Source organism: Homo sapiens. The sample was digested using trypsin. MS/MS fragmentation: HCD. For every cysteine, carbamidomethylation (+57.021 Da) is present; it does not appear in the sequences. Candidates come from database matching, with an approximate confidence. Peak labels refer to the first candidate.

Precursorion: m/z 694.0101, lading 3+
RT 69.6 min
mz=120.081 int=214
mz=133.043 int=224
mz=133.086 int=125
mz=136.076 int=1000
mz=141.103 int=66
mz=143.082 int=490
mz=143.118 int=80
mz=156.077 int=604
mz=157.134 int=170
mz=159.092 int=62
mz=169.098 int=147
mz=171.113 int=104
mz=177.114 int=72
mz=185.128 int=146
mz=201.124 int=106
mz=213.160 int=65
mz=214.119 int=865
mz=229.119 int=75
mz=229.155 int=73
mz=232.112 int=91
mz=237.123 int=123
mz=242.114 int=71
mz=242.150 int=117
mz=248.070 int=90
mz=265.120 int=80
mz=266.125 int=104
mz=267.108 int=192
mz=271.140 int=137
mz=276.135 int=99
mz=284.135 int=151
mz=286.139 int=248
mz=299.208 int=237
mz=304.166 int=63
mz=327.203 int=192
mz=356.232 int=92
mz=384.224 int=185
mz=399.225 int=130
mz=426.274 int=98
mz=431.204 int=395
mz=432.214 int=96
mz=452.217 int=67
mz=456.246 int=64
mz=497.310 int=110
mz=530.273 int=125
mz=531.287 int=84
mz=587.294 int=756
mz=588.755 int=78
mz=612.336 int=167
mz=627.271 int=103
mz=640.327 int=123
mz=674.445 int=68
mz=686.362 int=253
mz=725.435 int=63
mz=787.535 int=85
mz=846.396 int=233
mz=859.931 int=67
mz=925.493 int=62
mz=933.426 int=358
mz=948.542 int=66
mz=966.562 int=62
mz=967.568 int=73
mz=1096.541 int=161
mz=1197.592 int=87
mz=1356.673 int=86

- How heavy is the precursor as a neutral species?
  2079.008 Da, where the mass equals 3 times (m/z − 1.00728).

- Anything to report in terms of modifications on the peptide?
  The answer is no.

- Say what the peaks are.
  {"y1": 156.077, "y2": 284.135, "y3": 431.204, "y4": 530.273, "y5": 587.294, "y6": 686.362, "y7": 846.396, "y8": 933.426, "b2": 143.082, "b3": 214.119, "b4": 327.203, "b5": 384.224, "b6": 497.310, "b7": 612.336, "y2-H2O": 266.125, "y2-NH3": 267.108, "a4": 299.208, "a5": 356.232, "internal IG-CO": 143.118, "internal AI-CO": 157.134, "internal IG": 171.113, "internal AI": 185.128, "internal ID-CO": 201.124, "internal ID": 229.119, "internal TY-CO": 237.123, "internal AIG": 242.150, "internal SC": 248.070, "internal TY": 265.120, "internal FQ": 276.135, "internal GID": 286.139, "internal GVF": 304.166, "internal IGID": 399.225, "F immonium": 120.081, "C(cam) immonium": 133.043, "Y immonium": 136.076, "y3 isotope": 432.214}

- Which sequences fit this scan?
    AAAIGIDLGTTYSCVGVFQH - confident

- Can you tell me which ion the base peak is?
  At m/z 136.076 the ion is Y immonium, which denotes the immonium ion of tyrosine.